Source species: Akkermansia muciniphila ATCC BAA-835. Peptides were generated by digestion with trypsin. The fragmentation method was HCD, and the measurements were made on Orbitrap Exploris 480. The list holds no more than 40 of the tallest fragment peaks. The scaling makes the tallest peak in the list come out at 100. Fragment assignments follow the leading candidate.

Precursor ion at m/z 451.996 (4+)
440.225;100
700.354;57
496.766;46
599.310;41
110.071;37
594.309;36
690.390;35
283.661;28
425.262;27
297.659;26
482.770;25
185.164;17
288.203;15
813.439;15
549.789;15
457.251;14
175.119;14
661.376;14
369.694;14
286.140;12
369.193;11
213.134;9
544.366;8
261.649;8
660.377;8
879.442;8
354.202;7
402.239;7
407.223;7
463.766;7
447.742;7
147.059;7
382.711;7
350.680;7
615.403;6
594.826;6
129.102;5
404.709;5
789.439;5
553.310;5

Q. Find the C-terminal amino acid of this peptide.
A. R, arginine.

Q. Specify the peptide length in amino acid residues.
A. It contains 15 residues.

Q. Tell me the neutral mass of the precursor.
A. Result 1803.955 Da; calc: (m/z − 1.00728) × 4.

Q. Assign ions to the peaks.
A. {"175.12": "y1 +R", "288.20": "y2 +I", "425.26": "y3 +H", "213.13": "y3++", "599.31": "y4 +C[Propionamide]", "700.35": "y5 +T", "350.68": "y5++", "813.44": "y6 +I", "407.22": "y6++", "463.77": "y7++ +I", "549.79": "y9++ +GD", "457.25": "b4", "594.31": "b5 +H", "297.66": "b5++", "354.20": "b6++ +I", "382.71": "b7++ +G", "879.44": "b8 +D", "440.23": "b8++", "496.77": "b9++ +I", "553.31": "b10++ +I", "594.83": "b11-H2O++", "447.74": "precursor-NH3++++", "286.14": "int IGD", "110.07": "Imm-H"}

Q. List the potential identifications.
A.
- TRQAHIGDIITC[Propionamide]HIR (prob. 90%)